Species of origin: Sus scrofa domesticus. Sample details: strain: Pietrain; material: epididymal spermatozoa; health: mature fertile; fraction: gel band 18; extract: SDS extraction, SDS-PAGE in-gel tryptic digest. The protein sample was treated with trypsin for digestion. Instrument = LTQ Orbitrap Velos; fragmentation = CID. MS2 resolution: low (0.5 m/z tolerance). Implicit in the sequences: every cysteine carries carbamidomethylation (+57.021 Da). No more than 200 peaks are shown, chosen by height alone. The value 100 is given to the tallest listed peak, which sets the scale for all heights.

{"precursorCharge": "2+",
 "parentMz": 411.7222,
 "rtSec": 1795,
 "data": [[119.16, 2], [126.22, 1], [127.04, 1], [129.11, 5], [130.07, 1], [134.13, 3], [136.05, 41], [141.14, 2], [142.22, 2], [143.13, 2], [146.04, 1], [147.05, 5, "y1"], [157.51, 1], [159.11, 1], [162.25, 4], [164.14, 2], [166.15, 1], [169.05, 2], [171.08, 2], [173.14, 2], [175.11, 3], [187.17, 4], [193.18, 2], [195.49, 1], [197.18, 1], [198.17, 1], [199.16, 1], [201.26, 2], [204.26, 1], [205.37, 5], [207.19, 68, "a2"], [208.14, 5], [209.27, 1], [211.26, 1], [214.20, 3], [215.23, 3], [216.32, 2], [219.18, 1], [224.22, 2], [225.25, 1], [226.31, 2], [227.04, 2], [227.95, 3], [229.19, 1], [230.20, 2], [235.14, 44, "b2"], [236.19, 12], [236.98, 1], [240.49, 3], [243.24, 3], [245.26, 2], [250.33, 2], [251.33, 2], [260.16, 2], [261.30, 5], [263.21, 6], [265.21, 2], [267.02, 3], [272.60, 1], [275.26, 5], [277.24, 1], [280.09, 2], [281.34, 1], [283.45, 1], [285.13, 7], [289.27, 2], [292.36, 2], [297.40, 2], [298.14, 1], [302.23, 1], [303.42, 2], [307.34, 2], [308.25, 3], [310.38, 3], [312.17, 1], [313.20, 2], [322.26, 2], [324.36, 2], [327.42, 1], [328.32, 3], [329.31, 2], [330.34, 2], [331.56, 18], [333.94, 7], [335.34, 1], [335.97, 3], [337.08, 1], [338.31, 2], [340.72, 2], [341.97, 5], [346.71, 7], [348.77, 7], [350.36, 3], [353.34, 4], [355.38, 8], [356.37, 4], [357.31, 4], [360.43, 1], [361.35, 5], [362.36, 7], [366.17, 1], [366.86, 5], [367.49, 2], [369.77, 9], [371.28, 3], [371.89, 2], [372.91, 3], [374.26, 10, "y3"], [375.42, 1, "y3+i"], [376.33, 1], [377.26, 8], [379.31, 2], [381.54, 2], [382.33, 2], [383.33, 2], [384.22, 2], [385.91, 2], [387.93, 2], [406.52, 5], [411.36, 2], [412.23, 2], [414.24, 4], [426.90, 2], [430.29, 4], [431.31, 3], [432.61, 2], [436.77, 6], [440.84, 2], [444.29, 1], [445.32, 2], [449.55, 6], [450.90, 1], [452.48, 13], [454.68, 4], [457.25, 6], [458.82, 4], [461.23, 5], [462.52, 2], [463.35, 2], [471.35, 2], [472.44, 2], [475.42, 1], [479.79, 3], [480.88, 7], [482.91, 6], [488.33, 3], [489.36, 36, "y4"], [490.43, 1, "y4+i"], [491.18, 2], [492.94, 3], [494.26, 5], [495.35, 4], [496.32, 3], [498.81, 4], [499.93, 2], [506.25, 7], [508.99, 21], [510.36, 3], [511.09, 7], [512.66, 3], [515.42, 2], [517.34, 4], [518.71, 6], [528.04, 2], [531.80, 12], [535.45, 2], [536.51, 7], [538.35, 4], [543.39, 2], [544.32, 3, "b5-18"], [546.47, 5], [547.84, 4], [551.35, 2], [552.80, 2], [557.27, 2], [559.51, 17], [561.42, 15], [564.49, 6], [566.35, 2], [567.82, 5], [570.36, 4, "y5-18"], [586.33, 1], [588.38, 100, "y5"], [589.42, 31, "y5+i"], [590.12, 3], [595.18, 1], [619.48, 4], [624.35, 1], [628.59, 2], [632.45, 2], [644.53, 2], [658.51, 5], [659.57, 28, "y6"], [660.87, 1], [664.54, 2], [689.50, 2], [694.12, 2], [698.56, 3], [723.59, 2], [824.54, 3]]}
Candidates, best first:
1) YAVDLNK (confidence 99%)
Precursor error: +1.9 ppm
Backbone bonds with an ion: 5 of 6
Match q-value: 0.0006
Residues whose order the peaks leave open: L5-N6